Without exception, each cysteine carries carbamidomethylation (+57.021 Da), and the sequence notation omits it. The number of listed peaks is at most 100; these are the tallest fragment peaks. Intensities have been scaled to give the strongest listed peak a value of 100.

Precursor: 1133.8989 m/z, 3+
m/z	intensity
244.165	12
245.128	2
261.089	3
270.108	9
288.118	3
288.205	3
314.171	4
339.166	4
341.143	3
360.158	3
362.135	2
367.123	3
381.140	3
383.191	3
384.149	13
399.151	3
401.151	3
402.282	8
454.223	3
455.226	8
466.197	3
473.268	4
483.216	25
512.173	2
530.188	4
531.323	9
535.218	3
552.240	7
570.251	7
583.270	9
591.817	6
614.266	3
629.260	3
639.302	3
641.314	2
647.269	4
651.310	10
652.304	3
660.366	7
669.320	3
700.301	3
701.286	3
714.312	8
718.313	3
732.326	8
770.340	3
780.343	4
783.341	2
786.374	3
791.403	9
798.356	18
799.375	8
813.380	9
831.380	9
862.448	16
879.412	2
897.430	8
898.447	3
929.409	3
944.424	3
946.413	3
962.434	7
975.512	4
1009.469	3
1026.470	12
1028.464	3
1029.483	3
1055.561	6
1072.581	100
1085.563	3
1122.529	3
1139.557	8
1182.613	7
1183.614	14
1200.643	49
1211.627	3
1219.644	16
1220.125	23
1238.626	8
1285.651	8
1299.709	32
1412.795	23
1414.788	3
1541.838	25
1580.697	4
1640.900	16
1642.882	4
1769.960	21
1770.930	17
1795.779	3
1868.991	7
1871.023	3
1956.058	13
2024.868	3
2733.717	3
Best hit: LAEGTEMVMPGDNVSVT(+27.99)VELVQPIAMEEKVR
Match probability: 85%
Modified residues: formylation on T17 | Formula: C145H243N37O50S3 | Calculated mass: 3398.6772 Da | Error: -0.7 ppm | Explained intensity: 65%
Peak identities:
| m/z | ion |
|---|---|
| 261.089 | internal EM |
| 270.108 | internal PGD |
| 288.118 | internal EGT |
| 314.171 | b3 |
| 360.158 | internal EMV |
| 362.135 | internal TEM |
| 384.149 | internal PGDN |
| 401.151 | internal MPGD |
| 402.282 | y3 |
| 454.223 | b5-H2O |
| 483.216 | internal PGDNV |
| 531.323 | y4 |
| 570.251 | internal PGDNVS |
| 583.270 | b6-H2O |
| 591.817 | y10-H2O²⁺ |
| 660.366 | y5 |
| 714.312 | b7-H2O |
| 732.326 | b7 |
| 791.403 | y6 |
| 813.380 | b8-H2O |
| 831.380 | b8 |
| 862.448 | y7 |
| 944.424 | b9-H2O |
| 962.434 | b9 |
| 975.512 | y8 |
| 1055.561 | y9-NH3 |
| 1072.581 | y9 |
| 1182.613 | y10-H2O |
| 1183.614 | y10-NH3 |
| 1200.643 | y10 |
| 1219.644 | y22²⁺ |
| 1299.709 | y11 |
| 1412.795 | y12 |
| 1541.838 | y13 |
| 1640.900 | y14 |
| 1769.960 | y15 |
| 1868.991 | y16 |
| 1956.058 | y17 |

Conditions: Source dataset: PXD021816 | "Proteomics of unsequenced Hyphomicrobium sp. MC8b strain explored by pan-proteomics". Species of origin: Hyphomicrobium sp. MC8b. Conditions of this sample: strain: MC8b; material: cells; medium: mineral minimal medium; time: exponential phase; genome: PRJEB40967. Proteins were digested with trypsin. These spectra were measured on Q Exactive HF.